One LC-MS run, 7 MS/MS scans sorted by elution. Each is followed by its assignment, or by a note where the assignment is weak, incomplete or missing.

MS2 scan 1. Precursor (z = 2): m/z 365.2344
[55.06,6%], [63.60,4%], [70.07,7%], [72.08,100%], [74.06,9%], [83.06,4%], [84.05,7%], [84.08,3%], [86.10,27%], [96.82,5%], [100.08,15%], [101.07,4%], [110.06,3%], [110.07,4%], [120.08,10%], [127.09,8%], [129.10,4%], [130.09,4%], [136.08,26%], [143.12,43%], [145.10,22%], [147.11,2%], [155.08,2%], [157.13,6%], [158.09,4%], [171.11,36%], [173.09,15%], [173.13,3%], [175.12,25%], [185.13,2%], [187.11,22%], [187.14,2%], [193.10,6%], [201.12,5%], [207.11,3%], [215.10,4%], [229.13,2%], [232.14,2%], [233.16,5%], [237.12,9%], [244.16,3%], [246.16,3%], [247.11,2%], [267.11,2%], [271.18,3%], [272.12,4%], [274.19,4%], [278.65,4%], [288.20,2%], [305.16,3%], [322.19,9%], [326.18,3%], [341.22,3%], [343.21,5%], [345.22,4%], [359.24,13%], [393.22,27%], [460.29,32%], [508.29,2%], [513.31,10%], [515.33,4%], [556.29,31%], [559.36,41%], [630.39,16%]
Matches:
1) VAVTLAR, probability 99%
Error: -0.3 ppm
Explained intensity: 53%
Termini: one end was not made by the enzyme
Fragment matches: 72.08 (imm. V); 74.06 (imm. T); 86.10 (imm. L/I); 143.12 (a2+); 157.13 (internal LA-CO); 158.09 (y1-NH3+); 171.11 (b2+); 173.13 (internal VT-CO); 175.12 (y1+); 185.13 (internal LA); 201.12 (internal VT); 229.13 (y2-NH3+); 246.16 (y2+); 271.18 (y5-H2O++); 359.24 (y3+); 460.29 (y4+); 559.36 (y5+); 630.39 (y6+)

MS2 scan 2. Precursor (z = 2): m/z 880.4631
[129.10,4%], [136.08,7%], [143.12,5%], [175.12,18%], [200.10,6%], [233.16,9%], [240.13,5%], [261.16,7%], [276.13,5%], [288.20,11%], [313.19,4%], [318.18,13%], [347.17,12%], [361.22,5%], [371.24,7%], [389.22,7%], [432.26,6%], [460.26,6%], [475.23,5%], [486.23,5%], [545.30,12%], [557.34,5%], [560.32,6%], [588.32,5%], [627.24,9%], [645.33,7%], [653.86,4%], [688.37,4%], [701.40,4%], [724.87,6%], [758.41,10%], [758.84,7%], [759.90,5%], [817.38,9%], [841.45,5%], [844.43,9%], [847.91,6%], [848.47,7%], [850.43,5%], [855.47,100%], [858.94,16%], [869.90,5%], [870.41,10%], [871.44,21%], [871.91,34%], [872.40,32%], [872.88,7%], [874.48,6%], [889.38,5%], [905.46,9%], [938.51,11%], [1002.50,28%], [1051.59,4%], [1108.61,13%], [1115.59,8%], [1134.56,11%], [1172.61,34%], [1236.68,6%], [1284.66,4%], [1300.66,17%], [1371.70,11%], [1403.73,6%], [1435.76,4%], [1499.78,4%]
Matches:
1) IFGAAQGLM(+15.99)PGGVSSPVR, probability 99%
Error: +1.7 ppm
Explained intensity: 58%
Termini: one end was not made by the enzyme
Fragment matches: 175.12 (y1+); 200.10 (internal AQ); 233.16 (a2+); 261.16 (b2+); 276.13 (internal FGA); 318.18 (b3+); 347.17 (internal FGAA); 361.22 (a4+); 371.24 (y3+); 389.22 (b4+); 432.26 (a5+); 460.26 (b5+); 545.30 (y5+); 560.32 (a6+); 588.32 (b6+); 645.33 (b7+); 701.40 (y7+); 758.41 (b8+); 841.45 (b9-CH4SO+); 855.47 (y9+); 905.46 (b9+); 938.51 (y10-CH4SO+); 1002.50 (b10+); 1051.59 (y11-CH4SO+); 1108.61 (y12-CH4SO+); 1115.59 (y11+); 1172.61 (y12+); 1300.66 (y13+); 1371.70 (y14+); 1435.76 (y16-CH4SO+); 1499.78 (y16+)

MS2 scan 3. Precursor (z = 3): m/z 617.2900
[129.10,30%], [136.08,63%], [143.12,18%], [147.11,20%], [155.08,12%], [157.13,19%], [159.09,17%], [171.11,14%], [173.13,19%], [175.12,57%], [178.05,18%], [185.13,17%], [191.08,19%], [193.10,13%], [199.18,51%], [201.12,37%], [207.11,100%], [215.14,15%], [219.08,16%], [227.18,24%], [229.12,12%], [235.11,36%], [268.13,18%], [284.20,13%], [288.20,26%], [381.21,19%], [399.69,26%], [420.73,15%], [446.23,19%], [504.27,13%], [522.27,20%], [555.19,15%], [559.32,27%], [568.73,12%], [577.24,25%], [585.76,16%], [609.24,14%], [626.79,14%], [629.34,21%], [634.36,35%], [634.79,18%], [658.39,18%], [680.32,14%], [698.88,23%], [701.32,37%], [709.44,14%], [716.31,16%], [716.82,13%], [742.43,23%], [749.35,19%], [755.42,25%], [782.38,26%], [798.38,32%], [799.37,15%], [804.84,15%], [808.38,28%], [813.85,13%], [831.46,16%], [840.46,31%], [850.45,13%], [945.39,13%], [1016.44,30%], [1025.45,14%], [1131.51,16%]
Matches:
1) SFIAYHDFAP(+15.99)YFAER, probability 45%
Fragment matches: 136.08 (imm. Y); 175.12 (y1+); 207.11 (a2+); 235.11 (b2+); 399.69 (y6++); 522.27 (y4+); 634.79 (y10++); 716.31 (y11++); 798.38 (y6+); 799.37 (y13-H2O++); 808.38 (y13++); 1131.51 (y9+)

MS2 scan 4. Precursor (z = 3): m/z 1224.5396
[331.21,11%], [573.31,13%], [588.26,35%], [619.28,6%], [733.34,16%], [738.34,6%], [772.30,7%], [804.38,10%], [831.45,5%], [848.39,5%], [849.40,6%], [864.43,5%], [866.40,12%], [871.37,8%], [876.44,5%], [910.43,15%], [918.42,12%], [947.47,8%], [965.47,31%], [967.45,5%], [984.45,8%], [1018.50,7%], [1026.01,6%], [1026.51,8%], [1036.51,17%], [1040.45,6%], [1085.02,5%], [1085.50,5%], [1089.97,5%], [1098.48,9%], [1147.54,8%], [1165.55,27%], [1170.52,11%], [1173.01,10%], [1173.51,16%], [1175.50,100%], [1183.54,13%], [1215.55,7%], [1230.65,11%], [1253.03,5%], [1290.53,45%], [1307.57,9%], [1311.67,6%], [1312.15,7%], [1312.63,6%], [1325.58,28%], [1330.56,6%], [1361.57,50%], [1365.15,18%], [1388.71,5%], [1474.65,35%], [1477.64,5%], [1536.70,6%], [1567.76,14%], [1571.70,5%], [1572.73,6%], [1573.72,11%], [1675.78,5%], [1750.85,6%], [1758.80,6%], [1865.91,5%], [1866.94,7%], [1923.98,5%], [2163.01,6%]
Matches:
1) TPFGSFTQVAEC(+57.02)PNC(+57.02)GGTGQVIADPC(+57.02)NAC(+57.02)GGQGVR as its M+2 isotope, probability 99%
Explained intensity: 68%
Fragment matches: 331.21 (y3+); 573.31 (y6+); 588.26 (y11++); 619.28 (b6-H2O+); 733.34 (y7+); 738.34 (b7+); 804.38 (y8+); 848.39 (b8-H2O+); 849.40 (b8-H2O+ isotope); 866.40 (b8+); 918.42 (y9+); 947.47 (b9-H2O+); 965.47 (b9+); 1018.50 (b10-H2O+); 1036.51 (b10+); 1147.54 (b11-H2O+); 1165.55 (b11+); 1173.01 (y23++); 1173.51 (y23++ isotope); 1175.50 (y11+); 1253.03 (y24++); 1290.53 (y12+); 1307.57 (b12-H2O+); 1325.58 (b12+); 1361.57 (y13+); 1474.65 (y14+); 1573.72 (y15+); 1758.80 (y17+)

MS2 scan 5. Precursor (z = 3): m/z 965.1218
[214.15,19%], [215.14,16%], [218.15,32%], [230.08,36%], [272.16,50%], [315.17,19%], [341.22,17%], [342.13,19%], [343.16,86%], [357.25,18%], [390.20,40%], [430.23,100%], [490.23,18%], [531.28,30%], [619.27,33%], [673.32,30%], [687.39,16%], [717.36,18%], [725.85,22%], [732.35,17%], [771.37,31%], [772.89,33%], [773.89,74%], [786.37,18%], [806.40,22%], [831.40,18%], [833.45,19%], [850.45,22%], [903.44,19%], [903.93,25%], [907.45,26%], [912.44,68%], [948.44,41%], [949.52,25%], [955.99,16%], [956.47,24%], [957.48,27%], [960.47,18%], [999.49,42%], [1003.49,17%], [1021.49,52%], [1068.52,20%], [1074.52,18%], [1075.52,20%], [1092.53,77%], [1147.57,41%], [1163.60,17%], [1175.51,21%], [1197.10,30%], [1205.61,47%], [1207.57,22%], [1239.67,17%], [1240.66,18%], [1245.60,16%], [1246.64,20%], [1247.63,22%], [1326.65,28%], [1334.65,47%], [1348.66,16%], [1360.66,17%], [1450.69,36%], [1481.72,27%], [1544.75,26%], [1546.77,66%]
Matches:
1) VLQAFQYVQSNP(+15.99)DEVC(+57.02)PANWTPGEK, probability 30%
Fragment matches: 315.17 (y3-H2O+); 341.22 (b3+); 430.23 (y4+); 531.28 (y5+); 687.39 (b6+); 717.36 (y6+); 831.40 (y7+); 850.45 (b7+); 949.52 (b8+); 999.49 (y9+); 1147.57 (b10-NH3+)

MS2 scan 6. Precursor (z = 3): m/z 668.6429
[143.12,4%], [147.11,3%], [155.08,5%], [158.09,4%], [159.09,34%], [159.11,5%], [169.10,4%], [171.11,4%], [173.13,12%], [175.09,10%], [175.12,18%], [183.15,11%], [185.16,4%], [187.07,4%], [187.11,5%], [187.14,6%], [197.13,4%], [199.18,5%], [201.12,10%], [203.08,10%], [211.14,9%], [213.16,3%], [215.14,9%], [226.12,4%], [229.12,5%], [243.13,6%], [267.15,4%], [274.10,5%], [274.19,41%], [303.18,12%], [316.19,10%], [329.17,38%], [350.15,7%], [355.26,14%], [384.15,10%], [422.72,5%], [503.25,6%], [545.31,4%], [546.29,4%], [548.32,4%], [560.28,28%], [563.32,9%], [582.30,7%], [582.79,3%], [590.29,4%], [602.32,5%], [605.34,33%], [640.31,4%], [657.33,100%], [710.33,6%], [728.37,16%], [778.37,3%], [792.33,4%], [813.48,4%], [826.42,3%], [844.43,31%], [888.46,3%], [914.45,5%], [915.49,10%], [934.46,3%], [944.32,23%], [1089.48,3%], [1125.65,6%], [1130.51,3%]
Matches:
1) AMFFGGVYDTWAPGGGDVR as its M+1 isotope, probability 99%
Explained intensity: 52%
Fragment matches: 155.08 (internal PG); 158.09 (y1-NH3+); 159.09 (imm. W); 169.10 (internal AP); 175.09 (a2+); 175.12 (y1+); 203.08 (b2+); 226.12 (internal APG); 274.19 (y2+); 329.17 (y7++); 350.15 (b3+); 384.15 (internal PGGGD); 503.25 (y5+); 560.28 (y6+); 640.31 (y7-NH3+); 657.33 (y7+); 710.33 (b7+); 728.37 (y8+); 914.45 (y9+); 1089.48 (b10+); 1130.51 (y11+)

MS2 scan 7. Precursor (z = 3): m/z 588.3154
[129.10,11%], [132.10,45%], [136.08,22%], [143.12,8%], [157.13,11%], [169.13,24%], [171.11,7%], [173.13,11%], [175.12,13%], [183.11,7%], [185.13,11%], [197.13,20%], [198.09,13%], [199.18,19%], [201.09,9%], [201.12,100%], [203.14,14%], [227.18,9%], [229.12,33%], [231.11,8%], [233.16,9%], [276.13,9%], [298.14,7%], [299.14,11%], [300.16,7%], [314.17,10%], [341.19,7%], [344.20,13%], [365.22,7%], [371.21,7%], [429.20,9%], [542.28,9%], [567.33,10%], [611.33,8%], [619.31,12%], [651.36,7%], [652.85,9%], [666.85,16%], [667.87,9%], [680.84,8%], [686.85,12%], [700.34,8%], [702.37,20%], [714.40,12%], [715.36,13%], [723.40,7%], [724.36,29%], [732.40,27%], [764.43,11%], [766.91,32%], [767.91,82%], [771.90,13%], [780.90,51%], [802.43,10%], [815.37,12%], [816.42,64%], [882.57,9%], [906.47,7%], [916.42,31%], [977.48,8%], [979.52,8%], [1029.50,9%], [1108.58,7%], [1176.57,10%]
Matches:
1) DLAELIEH(+57.02)RPESLAL, probability 55%
2) DLAELIEHRPE(+57.02)SLAL, probability 15%
Same sequence; the site is what is uncertain.
Fragment matches for the leading candidate: 132.10 (y1+); 185.13 (y2-H2O+); 199.18 (internal LI-CO); 201.09 (internal AE); 201.12 (a2+); 203.14 (y2+); 227.18 (internal LI); 229.12 (b2+); 300.16 (b3+); 314.17 (internal LAE); 429.20 (b4+); 542.28 (b5+); 611.33 (y10++); 667.87 (y11++); 680.84 (b11++); 715.36 (b12-H2O++); 723.40 (y12-H2O++); 724.36 (b12++); 732.40 (y12++); 767.91 (y13++); 771.90 (b13-H2O++); 780.90 (b13++); 816.42 (b14++); 979.52 (y8+); 1108.58 (y9+)

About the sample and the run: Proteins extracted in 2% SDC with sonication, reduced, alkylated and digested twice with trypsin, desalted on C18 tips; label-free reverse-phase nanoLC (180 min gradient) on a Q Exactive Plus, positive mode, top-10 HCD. Sample details: organism: Synechococcus; treatment: cyanophage infection. The enzyme used for digestion was trypsin. The experiment used HCD for fragmentation.